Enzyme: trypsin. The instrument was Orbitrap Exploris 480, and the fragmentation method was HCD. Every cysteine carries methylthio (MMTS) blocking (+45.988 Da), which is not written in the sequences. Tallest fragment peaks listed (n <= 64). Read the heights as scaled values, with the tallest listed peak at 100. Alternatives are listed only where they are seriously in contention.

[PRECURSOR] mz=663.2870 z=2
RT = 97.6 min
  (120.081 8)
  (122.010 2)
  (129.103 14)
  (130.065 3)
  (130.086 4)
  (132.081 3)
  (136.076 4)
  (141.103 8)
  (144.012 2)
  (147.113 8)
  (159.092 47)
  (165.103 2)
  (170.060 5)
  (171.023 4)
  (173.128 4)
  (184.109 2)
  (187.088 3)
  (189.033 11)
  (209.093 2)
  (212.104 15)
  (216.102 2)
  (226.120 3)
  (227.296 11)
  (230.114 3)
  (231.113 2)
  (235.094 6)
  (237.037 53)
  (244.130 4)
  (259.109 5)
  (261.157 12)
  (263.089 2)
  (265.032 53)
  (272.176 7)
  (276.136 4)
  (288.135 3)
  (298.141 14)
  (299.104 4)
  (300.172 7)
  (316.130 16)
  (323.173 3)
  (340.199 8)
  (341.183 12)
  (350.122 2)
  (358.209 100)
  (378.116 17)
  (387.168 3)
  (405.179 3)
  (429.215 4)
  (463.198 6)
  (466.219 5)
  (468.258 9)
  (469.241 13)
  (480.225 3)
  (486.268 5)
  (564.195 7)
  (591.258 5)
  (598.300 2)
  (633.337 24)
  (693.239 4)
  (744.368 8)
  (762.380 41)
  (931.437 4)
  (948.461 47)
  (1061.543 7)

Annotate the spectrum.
[(147.113, "y1"), (261.157, "y2"), (358.209, "y3"), (486.268, "y4"), (633.337, "y5"), (762.380, "y6"), (948.461, "y7"), (1061.543, "y8"), (265.032, "b2"), (378.116, "b3"), (564.195, "b4"), (693.239, "b5"), (129.103, "y1-H2O"), (130.086, "y1-NH3"), (244.130, "y2-NH3"), (340.199, "y3-H2O"), (341.183, "y3-NH3"), (468.258, "y4-H2O"), (469.241, "y4-NH3"), (744.368, "y6-H2O"), (931.437, "y7-NH3"), (466.219, "y7-NH3++"), (237.037, "a2"), (350.122, "a3"), (184.109, "int(PN-CO)"), (212.104, "int(PN)"), (226.120, "int(QP)"), (235.094, "int(CL-CO)"), (263.089, "int(CL)"), (272.176, "int(LW-CO)"), (276.136, "int(FQ)"), (288.135, "int(WE-CO)"), (300.172, "int(LW)"), (316.130, "int(WE)"), (387.168, "int(EFQ-H2O)"), (405.179, "int(EFQ)"), (429.215, "int(LWE)"), (463.198, "int(WEF)"), (591.258, "int(WEFQ)"), (120.081, "F immonium"), (159.092, "W immonium")]

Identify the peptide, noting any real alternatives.
DCLWEFQPNK (99%)

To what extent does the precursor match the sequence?
The expected m/z is 663.2863, making the error +1.1 ppm.

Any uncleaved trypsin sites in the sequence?
There are none.

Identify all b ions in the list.
b2, b3, b4 and b5.

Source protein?
V-type proton ATPase catalytic subunit A (VHA-A, O23654), residues 133 to 142.